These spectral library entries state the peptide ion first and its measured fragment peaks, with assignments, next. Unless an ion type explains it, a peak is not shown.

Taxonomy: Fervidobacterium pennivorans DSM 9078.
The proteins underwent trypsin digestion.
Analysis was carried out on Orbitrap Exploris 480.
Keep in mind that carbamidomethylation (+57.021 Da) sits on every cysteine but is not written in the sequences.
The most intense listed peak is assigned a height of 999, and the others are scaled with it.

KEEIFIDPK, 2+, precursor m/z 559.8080
120.081	69	F immonium
129.102	500	y1-H2O+
130.086	65	y1-NH3+
147.113	204	y1+
226.155	145	y2-H2O+
240.135	66	b2-H2O+
241.119	19	b2-NH3+
243.134	24	EI internal
244.165	999	y2+
258.143	62	b2+
259.093	32	EE internal
359.195	17	y3+
369.175	27	b3-H2O+
370.163	22	b3-NH3+
372.177	53	EEI internal
376.184	114	FID internal
387.186	18	b3+
390.203	31	EIF internal
472.278	62	y4+
483.248	27	b4-NH3+
489.269	31	IFID internal
500.270	50	b4+
519.240	23	EEIF internal
551.292	26	precursor-NH3++
619.344	71	y5+
647.339	56	b5+
732.428	42	y6+
760.418	29	b6+
861.472	49	y7+
875.451	217	b7+
990.512	38	y8+
Assignment confidence: 99%

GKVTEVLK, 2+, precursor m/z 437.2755
129.103	999	y1-H2O+
130.087	91	y1-NH3+
147.113	136	y1+
168.114	18	b2-H2O+
169.098	55	b2-NH3+
186.124	246	b2+
242.186	18	y2-H2O+
257.198	16	a3+
260.198	87	y2+
267.182	46	b3-H2O+
285.192	67	b3+
286.669	59	y5-NH3++
312.157	49	VTE-H2O internal
330.167	126	VTE internal
359.269	55	y3+
428.763	17	precursor-NH3++
443.251	29	TEVL internal
488.309	27	y4+
515.285	19	b5+
572.334	33	y5-NH3+
589.357	165	y5+
614.348	27	b6+
688.426	275	y6+
Assignment confidence: 99%